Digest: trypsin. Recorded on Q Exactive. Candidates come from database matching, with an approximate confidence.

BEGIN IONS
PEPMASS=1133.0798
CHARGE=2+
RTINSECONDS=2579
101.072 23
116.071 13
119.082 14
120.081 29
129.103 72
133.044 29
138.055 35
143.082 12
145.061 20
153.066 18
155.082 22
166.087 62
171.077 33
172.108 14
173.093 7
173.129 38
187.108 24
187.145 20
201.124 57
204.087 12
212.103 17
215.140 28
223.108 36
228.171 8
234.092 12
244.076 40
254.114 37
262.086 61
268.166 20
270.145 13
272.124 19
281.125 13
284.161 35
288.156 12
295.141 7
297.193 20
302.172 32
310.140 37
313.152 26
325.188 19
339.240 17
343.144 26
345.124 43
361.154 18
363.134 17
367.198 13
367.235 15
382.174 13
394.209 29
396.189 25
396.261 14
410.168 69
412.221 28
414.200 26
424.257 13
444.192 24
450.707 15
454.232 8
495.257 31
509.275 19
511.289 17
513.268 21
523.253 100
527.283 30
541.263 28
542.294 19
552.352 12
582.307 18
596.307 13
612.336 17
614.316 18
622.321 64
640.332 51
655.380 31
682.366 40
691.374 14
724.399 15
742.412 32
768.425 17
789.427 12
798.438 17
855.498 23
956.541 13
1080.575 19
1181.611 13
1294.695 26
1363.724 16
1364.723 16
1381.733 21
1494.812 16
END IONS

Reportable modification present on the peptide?
Yes, it carries carbamidomethylation on C17.

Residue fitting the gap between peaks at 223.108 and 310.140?
For a gap of 87.032, the match is serine (S), with residue mass 87.032.

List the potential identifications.
ESGPGLVKPSQTLSLTC[Carbamidomethyl]TVSGF, 99%

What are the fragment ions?
101.072 -> Imm-Q; 120.081 -> Imm-F; 133.044 -> Imm-C(cam); 166.087 -> y1; 212.103 -> int. GPG; 223.108 -> y2; 268.166 -> int. PGL; 270.145 -> int. TVS-18; 284.161 -> int. TLS-18; 288.156 -> int. TVS; 295.141 -> int. PSQ-18; 302.172 -> int. TLS; 310.140 -> y3; 313.152 -> int. PSQ; 325.188 -> int. GPGL; 343.144 -> int. C[Carbamidomethyl]TV-18; 345.124 -> int. TC[Carbamidomethyl]T-18; 361.154 -> int. C[Carbamidomethyl]TV; 363.134 -> int. TC[Carbamidomethyl]T; 367.235 -> int. PGLV; 410.168 -> b5-18; 414.200 -> int. PSQT; 513.268 -> a6; 523.253 -> b6-18; 527.283 -> int. PSQTL; 541.263 -> b6; 582.307 -> b12-18^2; 612.336 -> a7; 614.316 -> int. PSQTLS; 622.321 -> b7-18; 640.332 -> b7; 682.366 -> b14-18^2; 691.374 -> b14^2; 768.425 -> b8; 789.427 -> b16-18^2; 798.438 -> b16^2; 1080.575 -> b11; 1181.611 -> b12; 1294.695 -> b13; 1363.724 -> b14-18; 1364.723 -> b14-17; 1381.733 -> b14; 1494.812 -> b15

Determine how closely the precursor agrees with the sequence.
The mass error is +4.1 ppm, as the calculated m/z is 1133.0752.